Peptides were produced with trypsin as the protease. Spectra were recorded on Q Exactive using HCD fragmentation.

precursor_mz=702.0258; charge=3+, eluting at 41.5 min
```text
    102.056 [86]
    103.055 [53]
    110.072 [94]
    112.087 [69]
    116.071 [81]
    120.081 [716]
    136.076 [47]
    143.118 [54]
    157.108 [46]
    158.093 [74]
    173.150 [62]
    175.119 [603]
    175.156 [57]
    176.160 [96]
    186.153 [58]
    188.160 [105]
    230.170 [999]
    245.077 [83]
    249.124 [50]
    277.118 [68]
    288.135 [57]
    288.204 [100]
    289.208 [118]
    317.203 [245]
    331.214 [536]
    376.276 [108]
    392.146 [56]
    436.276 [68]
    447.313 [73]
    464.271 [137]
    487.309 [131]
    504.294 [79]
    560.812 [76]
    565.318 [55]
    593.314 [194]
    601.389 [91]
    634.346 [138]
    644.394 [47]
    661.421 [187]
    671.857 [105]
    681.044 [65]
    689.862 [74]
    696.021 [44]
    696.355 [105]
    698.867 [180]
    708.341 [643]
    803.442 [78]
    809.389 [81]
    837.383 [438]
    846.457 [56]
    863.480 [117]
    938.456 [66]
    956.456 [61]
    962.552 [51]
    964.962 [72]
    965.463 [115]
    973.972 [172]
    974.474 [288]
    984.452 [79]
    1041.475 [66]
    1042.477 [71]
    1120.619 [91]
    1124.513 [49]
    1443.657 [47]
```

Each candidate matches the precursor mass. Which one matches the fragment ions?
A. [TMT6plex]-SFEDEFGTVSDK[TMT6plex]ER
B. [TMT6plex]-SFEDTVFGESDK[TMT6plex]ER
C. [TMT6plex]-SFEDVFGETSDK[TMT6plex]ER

It's A: [TMT6plex]-SFEDEFGTVSDK[TMT6plex]ER. Count the b and y ions that match: 17 for A, 12 for B and 11 for C.

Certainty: 0.99
Peak identities: immonium E (102.056) | immonium R-NH3 (112.087) | immonium F (120.081) | y1-H2O (157.108) | y1-NH3 (158.093) | y1 (175.119) | tag ion (230.170) | int. ED (245.077) | int. FE-CO (249.124) | int. FE (277.118) | a1 (289.208) | b1 (317.203) | y3++ (331.214) | int. FED (392.146) | a2 (436.276) | b2 (464.271) | int. K[TMT6plex]E (487.309) | y8++ (560.812) | a3 (565.318) | b3 (593.314) | y9++ (634.346) | y3-NH3 (644.394) | y3 (661.421) | y10-H2O++ (689.862) | p-H2O+++ (696.021) | p-NH3+++ (696.355) | y10++ (698.867) | b4 (708.341) | a5 (809.389) | b5 (837.383) | y5-NH3 (846.457) | y5 (863.480) | a6 (956.456) | y6 (962.552) | b6 (984.452) | b7 (1041.475) | b7 isotope (1042.477) | y8 (1120.619) | b8-H2O (1124.513) | b11 (1443.657)